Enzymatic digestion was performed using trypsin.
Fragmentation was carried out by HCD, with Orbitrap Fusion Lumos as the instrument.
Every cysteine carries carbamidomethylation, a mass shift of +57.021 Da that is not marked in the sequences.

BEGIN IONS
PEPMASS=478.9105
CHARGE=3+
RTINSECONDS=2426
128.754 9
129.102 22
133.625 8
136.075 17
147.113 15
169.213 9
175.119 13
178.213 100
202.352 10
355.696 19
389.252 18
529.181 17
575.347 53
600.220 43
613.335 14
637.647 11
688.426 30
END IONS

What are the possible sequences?
  HSSGCAFLSVK[GG]K (prob. 99%)

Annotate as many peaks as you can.
* 575.347 = y4
* 600.220 = b6
* 688.426 = y5
* 129.102 = y1-H2O
* 389.252 = y2
* 529.181 = b5
* 147.113 = y1

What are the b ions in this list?
b5 and b6.